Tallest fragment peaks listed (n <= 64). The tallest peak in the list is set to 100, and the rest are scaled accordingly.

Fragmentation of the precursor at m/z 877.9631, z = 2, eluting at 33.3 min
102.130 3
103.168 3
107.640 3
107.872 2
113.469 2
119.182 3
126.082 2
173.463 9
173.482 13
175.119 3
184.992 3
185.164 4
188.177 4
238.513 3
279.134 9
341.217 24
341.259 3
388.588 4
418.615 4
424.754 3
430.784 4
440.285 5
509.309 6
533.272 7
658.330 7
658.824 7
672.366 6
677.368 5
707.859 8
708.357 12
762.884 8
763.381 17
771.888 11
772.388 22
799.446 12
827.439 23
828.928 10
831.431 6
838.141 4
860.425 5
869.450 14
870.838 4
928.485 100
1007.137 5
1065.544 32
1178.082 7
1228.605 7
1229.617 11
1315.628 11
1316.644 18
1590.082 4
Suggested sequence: VIQVSYHPSNNELVR
Reliability: 99%
Next best: n/a
Chemical formula: C77H123N23O24
Monoisotopic mass: 1753.9111 Da
Error: +0.3 ppm
Share of listed intensity explained: 66%
Bond coverage: 8 of 14
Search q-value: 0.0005
Neutral mass: 1753.912 Da
Residues the ladder does not order: V1-I2, S9-V14
Interpreted peaks: 175.12 [y1], 185.16 [a2], 341.22 [b3], 440.29 [b4], 509.31 [b5-H2O], 533.27 [y9++], 658.33 [y11++], 672.37 [b6-H2O], 707.86 [y12++], 708.36 [y12++ isotope], 762.88 [y13-H2O++], 763.38 [y13-NH3++], 771.89 [y13++], 799.45 [a7], 827.44 [b7], 831.43 [y7], 869.45 [prec-NH3++], 928.49 [y8], 1065.54 [y9], 1228.61 [y10], 1229.62 [y10 isotope], 1315.63 [y11]

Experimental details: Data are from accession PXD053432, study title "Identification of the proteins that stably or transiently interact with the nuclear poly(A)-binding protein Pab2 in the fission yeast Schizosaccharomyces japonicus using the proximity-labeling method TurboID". Taxon: Schizosaccharomyces japonicus. Sample details: material: vegetative cells; genotype: parental strain (untagged); treatment: no bait (parental control); extract: streptavidin enrichment of biotinylated proteins. Enzymatic digestion was performed using trypsin. MS2 spectra: HCD, acquired on Orbitrap Fusion.